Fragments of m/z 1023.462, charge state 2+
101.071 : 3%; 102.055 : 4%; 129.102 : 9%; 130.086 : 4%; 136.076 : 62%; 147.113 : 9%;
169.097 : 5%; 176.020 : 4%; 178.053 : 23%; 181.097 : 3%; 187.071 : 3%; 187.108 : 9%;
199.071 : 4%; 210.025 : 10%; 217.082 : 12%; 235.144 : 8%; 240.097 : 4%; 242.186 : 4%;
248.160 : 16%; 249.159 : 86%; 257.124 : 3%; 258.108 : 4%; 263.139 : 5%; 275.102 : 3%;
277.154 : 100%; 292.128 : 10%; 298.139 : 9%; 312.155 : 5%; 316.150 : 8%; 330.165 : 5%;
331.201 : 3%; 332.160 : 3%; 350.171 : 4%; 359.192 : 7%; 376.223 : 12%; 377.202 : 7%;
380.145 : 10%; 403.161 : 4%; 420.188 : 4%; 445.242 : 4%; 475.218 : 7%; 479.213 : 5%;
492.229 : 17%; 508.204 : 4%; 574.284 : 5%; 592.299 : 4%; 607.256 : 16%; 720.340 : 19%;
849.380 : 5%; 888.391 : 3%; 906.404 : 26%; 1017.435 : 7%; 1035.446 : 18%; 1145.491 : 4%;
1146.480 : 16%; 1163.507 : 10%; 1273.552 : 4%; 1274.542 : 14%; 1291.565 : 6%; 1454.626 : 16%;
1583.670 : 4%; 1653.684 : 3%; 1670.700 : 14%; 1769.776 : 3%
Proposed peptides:
1. LYVSEYQQEGELDDETK, 0.99
Theoretical neutral mass: 2044.9113 Da
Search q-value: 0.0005
Protein: RNA helicase (A0A1I8IM45)
Organism: Macrostomum lignano
Order not shown by the fragments: L1-Y2
Annotation:
- Imm-Q, 101.07
- Imm-E, 102.06
- y1-H2O, 129.10
- y1-NH3, 130.09
- Imm-Y, 136.08
- y1, 147.11
- int VS-H2O, 169.10
- int EG, 187.07
- int VS, 187.11
- int SE-H2O, 199.07
- int SE, 217.08
- int YV-CO, 235.14
- int QE-H2O, 240.10
- y2, 248.16
- a2, 249.16
- int QQ, 257.12
- int QE, 258.11
- int YV, 263.14
- b2, 277.15
- int YQ, 292.13
- int VSE-H2O, 298.14
- int VSE, 316.15
- int YVS-H2O, 332.16
- int YVS, 350.17
- y3-H2O, 359.19
- b3, 376.22
- y3, 377.20
- int SEY, 380.15
- int YQQ, 420.19
- b4-H2O, 445.24
- int YVSE, 479.21
- y4, 492.23
- int SEYQ, 508.20
- b5-H2O, 574.28
- b5, 592.30
- y5, 607.26
- y6, 720.34
- y7, 849.38
- y8-H2O, 888.39
- y8, 906.40
- y9-H2O, 1017.44
- y9, 1035.45
- y10-H2O, 1145.49
- y10-NH3, 1146.48
- y10, 1163.51
- y11-H2O, 1273.55
- y11-NH3, 1274.54
- y11, 1291.57
- y12, 1454.63
- y13, 1583.67
- y14-NH3, 1653.68
- y14, 1670.70
- y15, 1769.78

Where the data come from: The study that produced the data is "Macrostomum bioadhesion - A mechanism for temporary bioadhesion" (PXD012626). The sample was prepared from Macrostomum lignano. The sample: strain: DV1; material: adhesive footprints. Protease used: trypsin. The instrument in this experiment was Q Exactive; ions were fragmented by HCD.